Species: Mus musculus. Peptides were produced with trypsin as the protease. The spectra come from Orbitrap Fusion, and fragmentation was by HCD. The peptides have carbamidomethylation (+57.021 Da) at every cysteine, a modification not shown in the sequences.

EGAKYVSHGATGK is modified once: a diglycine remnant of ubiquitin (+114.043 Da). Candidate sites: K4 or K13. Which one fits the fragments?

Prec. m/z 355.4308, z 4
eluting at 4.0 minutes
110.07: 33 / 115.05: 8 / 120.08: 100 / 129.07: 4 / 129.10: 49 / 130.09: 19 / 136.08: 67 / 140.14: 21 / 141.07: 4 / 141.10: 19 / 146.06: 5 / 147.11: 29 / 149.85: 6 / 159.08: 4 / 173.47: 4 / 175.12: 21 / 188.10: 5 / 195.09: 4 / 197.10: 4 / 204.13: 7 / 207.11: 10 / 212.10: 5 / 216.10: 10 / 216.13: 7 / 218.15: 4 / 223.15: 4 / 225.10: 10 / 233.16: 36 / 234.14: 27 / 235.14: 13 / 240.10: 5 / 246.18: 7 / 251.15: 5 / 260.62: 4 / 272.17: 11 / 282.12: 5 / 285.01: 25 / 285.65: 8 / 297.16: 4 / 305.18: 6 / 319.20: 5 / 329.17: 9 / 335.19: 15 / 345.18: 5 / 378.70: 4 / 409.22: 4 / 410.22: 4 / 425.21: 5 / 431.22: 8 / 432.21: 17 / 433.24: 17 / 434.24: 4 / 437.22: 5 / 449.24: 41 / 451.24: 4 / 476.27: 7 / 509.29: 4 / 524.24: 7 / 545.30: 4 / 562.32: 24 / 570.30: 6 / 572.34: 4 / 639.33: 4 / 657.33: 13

Result: site K4, EGAK(+114.04)YVSHGATGK. The assignment to K4 agrees with y1 at 147.11, y5 at 433.24 and y7 at 657.33, while the assignment to K13 does not.

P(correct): 0.99
Marked peaks: 110.07 = H immonium, 129.10 = y1-H2O, 130.09 = y1-NH3, 136.08 = Y immonium, 147.11 = y1, 159.08 = a2, 204.13 = y2, 240.10 = b3-H2O, 285.65 = y6++, 305.18 = y3, 329.17 = y7++, 378.70 = y8++, 425.21 = b7++, 433.24 = y5, 451.24 = y9-H2O++, 570.30 = y6, 639.33 = y7-H2O, 657.33 = y7